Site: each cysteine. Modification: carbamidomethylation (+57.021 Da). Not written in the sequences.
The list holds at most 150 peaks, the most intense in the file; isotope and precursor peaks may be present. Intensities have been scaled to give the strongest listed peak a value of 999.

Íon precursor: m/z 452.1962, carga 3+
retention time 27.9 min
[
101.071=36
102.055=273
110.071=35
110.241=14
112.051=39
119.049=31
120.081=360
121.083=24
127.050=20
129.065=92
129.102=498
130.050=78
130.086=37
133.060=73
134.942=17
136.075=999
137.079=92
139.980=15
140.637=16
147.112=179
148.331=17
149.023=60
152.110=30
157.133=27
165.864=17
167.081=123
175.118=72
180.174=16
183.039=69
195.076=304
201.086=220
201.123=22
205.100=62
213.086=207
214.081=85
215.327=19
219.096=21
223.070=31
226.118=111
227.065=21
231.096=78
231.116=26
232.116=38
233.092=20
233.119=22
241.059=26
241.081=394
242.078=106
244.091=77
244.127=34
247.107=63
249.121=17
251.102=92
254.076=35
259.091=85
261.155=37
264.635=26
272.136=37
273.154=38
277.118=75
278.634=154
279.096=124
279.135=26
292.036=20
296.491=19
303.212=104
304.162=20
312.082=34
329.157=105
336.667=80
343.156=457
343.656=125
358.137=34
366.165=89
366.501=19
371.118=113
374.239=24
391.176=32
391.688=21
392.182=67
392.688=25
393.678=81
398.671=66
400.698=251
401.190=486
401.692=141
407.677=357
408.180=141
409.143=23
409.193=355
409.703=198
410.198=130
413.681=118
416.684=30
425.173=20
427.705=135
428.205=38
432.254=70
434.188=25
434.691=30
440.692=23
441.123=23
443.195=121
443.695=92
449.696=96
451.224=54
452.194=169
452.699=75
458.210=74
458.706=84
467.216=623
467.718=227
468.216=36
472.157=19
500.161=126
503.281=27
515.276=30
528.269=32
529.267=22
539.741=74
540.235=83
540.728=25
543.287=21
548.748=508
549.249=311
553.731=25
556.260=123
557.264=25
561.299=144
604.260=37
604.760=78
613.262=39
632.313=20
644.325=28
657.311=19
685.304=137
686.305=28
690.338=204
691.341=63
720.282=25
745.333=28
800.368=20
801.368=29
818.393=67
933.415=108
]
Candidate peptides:
#1 EEYDQEEERK: confident, 99%
Formula: C55H83N15O25; Calculated monoisotopic mass: 1353.5685 Da; Mass error: -1.2 ppm; Intensity explained: 51%; Neutral mass: 1353.567 Da
Annotated peaks: 101.07 immonium Q, 102.06 a1, 129.10 y1-H2O, 130.09 y1-NH3, 136.08 immonium Y, 137.08 immonium Y iso1, 147.11 y1, 152.11 y2++, 231.10 a2, 241.08 b2-H2O, 244.09 int(DQ), 251.10 int(YD-CO), 259.09 b2, 279.10 int(YD), 303.21 y2, 336.67 y5-H2O++, 366.17 y8+++, 366.50 y8+++ iso1, 400.70 y6-H2O++, 401.19 y6-NH3++, 401.69 y6-NH3++ iso1, 409.70 y6++, 432.25 y3, 452.19 p+++, 458.21 y7-H2O++, 458.71 y7-NH3++, 467.22 y7++, 467.72 y7++ iso1, 468.22 y7++ iso2, 539.74 y8-H2O++, 540.24 y8-NH3++, 543.29 y4-H2O, 548.75 y8++, 549.25 y8++ iso1, 561.30 y4, 604.26 y9-H2O++, 604.76 y9-NH3++, 613.26 y9++, 690.34 y5, 691.34 y5 iso1, 801.37 y6-NH3, 818.39 y6, 933.42 y7

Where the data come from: The material is from Homo sapiens. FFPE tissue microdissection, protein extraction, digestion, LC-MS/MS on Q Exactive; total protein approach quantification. Recorded for this sample: material: colorectal tissue, microdissected cells (FFPE); clinical group: adenoma. The peptides result from digestion with trypsin. For these spectra the fragmentation method was HCD.